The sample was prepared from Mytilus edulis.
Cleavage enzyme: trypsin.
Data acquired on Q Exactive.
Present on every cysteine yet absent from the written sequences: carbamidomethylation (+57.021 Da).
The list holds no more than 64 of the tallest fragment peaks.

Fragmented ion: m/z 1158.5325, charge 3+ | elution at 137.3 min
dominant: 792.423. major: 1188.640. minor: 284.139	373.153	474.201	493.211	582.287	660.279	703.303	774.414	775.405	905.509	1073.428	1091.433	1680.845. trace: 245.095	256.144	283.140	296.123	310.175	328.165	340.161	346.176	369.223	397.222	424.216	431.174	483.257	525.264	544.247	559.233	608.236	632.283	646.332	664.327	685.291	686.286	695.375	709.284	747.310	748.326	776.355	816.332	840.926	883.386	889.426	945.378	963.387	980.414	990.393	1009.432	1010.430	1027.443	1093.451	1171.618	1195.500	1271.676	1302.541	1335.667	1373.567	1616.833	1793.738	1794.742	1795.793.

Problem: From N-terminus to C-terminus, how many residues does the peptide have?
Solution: Residue count: 30.

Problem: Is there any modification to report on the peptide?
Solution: Yes; oxidation on M3 and oxidation on M20.

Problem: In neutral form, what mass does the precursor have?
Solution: 3472.576 Da, the result of (m/z minus 1.00728) times 3.

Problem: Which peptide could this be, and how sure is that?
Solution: TPM[Oxidation]QWSSEQPNAGFTDPTFM[Oxidation]PWIPLGTNYK - confident, 99%

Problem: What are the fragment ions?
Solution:
792.423 y7
1188.640 y10
1091.433 b9
284.139 int(PW)
582.287 y5
905.509 y8
493.211 int(PTFM[Oxidation])
774.414 y7-H2O
775.405 y7-NH3
474.201 b4
660.279 b5
1073.428 b9-H2O
373.153 int(PM[Oxidation]Q)
1680.845 y14
256.144 int(PW-CO)
1335.667 y11
1027.443 b9-CH4SO
1616.833 y14-CH4SO
963.387 b8
424.216 y3
1271.676 y11-CH4SO
397.222 int(PWI)
283.140 int(PNA)
525.264 y4
747.310 b6
328.165 int(PTF-H2O)
559.233 int(PM[Oxidation]QW)
245.095 int(PM[Oxidation])
310.175 y2
1794.742 b16+i
695.375 y6
840.926 y14^2
483.257 int(PLGTN)
1373.567 b12
889.426 y15-H2O^2
346.176 int(PTF)
1793.738 b16
431.174 int(M[Oxidation]PW)
632.283 a5
945.378 b8-H2O
340.161 int(QPN)
1302.541 b11
816.332 b7-H2O
1171.618 y10-NH3